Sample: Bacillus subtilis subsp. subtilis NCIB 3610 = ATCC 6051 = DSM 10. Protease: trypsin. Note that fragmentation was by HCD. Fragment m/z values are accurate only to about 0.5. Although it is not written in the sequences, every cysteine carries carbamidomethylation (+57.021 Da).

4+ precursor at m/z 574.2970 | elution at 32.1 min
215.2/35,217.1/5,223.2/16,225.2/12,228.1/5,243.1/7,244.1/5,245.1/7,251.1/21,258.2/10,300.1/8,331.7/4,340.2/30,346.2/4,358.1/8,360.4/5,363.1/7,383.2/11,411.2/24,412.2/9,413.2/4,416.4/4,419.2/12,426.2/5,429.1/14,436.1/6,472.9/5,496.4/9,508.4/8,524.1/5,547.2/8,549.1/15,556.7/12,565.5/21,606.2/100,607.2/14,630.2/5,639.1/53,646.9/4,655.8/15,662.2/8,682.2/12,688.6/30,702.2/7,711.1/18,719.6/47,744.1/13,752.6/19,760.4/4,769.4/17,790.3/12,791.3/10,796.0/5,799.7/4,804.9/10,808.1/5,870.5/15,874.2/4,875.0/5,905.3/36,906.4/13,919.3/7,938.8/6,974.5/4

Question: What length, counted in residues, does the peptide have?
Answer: Peptide length = 19 residues.

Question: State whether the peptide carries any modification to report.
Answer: No modifications to list.

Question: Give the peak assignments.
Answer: 639.1 y10++ | 688.6 y11++ | 565.5 y9++ | 251.1 b2 | 752.6 y12++ | 223.2 a2 | 682.2 y17+++ | 419.2 b4 | 508.4 y8++ | 547.2 b5 | 662.2 b6 | 919.3 b8 | 472.9 y7++ | 331.7 b6++ | 416.4 y6++

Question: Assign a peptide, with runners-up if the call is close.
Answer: HLPAQDEQVFNAIKNERER 99%

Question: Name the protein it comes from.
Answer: Serine hydroxymethyltransferase (glyA, P39148), residues 3 to 21.

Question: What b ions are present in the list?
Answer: b2, b4, b5, b6 and b8.